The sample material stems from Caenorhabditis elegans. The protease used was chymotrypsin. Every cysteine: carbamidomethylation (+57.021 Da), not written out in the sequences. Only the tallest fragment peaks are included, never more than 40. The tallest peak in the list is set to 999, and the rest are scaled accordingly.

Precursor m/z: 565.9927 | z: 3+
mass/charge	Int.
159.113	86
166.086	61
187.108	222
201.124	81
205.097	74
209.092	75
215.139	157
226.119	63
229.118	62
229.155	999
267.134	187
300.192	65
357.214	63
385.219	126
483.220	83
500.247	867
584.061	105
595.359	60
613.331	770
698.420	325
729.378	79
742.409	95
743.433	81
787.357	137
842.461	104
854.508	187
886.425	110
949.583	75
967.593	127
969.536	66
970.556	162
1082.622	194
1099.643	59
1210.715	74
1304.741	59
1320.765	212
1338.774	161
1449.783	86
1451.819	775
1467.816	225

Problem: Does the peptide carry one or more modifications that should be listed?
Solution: No, none to report.

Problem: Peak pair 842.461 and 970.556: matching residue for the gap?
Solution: The residue mass of lysine (K) is 128.095, which matches the gap of 128.095.

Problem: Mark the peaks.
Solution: 201.124 [ID-CO internal], 229.118 [ID internal], 229.155 [y2], 357.214 [KLD internal], 385.219 [b3], 483.220 [b4-NH3], 500.247 [b4], 613.331 [b5], 729.378 [y6], 842.461 [y7], 854.508 [b7], 949.583 [b8-H2O], 967.593 [b8], 970.556 [y8], 1082.622 [b9], 1210.715 [b10], 1320.765 [b11-H2O], 1338.774 [b11], 1467.816 [b12]

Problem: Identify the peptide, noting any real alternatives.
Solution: RIDDLIKLDKQEPL
Confidence: 99%

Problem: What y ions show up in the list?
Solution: y2, y6, y7 and y8.

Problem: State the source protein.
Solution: T-complex protein 1 subunit alpha (cct-1, P41988), residues 529 to 542.

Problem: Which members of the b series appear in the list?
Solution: b3, b4, b5, b7, b8, b9, b10, b11 and b12.

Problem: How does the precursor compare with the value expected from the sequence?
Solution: From the calculated m/z, 565.9928, an error of -0.2 ppm follows.